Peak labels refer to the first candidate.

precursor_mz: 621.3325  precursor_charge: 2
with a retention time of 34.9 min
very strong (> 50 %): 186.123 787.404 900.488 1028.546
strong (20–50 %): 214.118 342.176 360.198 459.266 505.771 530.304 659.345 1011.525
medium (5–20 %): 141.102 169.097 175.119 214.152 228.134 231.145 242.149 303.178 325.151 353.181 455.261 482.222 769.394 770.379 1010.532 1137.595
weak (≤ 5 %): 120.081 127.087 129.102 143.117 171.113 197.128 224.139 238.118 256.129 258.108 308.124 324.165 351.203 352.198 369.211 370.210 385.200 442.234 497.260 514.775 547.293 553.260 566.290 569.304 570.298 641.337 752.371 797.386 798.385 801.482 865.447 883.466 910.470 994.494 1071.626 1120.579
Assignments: 186.123 a2 | 900.488 y8 | 787.404 y7 | 1028.546 y9 | 342.176 b3 | 659.345 y6 | 360.198 y3 | 214.118 b2 | 530.304 y5 | 505.771 y9-H2O(2+) | 459.266 y4 | 1011.525 y9-NH3 | 770.379 y7-NH3 | 175.119 y1 | 242.149 int(QL) | 455.261 b4 | 214.152 int(QL-CO) | 769.394 y7-H2O | 228.134 int(VQ) | 325.151 b3-NH3 | 1010.532 y9-H2O | 303.178 y2 | 370.210 int(QLQ) | 171.113 int(AV) | 385.200 y7-H2O(2+) | 258.108 int(QE) | 641.337 y6-H2O | 865.447 b8-NH3 | 566.290 b5-NH3 | 324.165 b3-H2O | 514.775 y9(2+) | 883.466 y8-NH3 | 143.117 int(AV-CO)
Sequences that fit:
- NVQLQEAVGQR (99%)
Molecular formula: C51H88N18O18 | Calculated monoisotopic mass: 1240.6524 Da | Precursor error: -1.6 ppm | Explained intensity: 85% | Backbone bonds with an ion: 9 of 10 | Protein: Gamma-tubulin complex component 5 (TUBGCP5, Q96RT8) | Protein positions: 759-769 | Organism: Homo sapiens | Residues whose order the peaks leave open: N1-V2

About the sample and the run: The sample under study is from Homo sapiens. How were the ions fragmented? By HCD.